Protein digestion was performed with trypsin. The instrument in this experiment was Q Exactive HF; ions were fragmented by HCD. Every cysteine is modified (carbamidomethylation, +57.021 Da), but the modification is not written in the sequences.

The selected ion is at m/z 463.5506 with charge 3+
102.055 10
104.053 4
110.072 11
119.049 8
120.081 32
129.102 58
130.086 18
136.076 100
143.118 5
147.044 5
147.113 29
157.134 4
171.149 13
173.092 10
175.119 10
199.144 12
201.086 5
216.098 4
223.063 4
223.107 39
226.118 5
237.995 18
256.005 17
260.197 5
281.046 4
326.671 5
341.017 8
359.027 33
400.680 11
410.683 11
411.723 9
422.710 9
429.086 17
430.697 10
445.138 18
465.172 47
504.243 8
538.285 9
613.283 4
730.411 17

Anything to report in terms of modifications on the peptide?
Modifications to report: none.

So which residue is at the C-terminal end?
K = lysine.

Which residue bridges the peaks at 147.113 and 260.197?
The difference is 113.084, which corresponds to leucine or isoleucine (L/I), residue mass 113.084.

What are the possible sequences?
- YPKDESMDYIK [very high]

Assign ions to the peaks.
[(136.076, "imm Y"), (129.102, "y1-H2O"), (147.113, "y1"), (130.086, "y1-NH3"), (102.055, "imm E"), (538.285, "y4"), (504.243, "b4"), (260.197, "y2"), (613.283, "y10^2"), (104.053, "imm M")]

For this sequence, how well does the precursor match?
Referenced to the computed m/z of 463.5516, the error is -2.2 ppm.

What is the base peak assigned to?
The peak at m/z 136.076 is imm Y: the immonium ion of tyrosine.

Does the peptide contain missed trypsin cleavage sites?
Yes, 1: after K3.